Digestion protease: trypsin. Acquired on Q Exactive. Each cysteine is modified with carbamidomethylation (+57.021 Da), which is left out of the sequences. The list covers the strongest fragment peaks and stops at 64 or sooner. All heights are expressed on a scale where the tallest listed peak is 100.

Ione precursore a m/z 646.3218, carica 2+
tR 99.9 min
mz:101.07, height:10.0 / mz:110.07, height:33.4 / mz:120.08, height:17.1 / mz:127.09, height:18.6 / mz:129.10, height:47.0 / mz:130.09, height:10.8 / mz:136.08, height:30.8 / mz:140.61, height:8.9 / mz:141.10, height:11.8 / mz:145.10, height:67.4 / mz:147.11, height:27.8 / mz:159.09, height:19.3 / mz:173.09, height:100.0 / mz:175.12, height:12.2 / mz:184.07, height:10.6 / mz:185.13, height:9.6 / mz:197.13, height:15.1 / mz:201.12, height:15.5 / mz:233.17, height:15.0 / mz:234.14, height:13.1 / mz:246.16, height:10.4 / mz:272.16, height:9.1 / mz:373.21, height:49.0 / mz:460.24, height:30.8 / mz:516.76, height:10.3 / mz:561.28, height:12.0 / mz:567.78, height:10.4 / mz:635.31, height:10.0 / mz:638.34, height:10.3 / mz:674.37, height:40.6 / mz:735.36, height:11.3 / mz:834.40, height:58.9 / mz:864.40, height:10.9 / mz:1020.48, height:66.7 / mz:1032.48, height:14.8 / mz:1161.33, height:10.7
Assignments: 147.11: y1, 373.21: y3, 460.24: y4, 561.28: y5, 674.37: y6, 834.40: y7, 1020.48: y8, 173.09: b2, 272.16: b3, 129.10: y1-H2O, 130.09: y1-NH3, 145.10: a2, 159.09: W immonium
Rank 1: TAVWCLTSPEK - 0.99
Modifications: only the fixed ones
Intensity explained: 63%
Cleavages seen: 8 of 10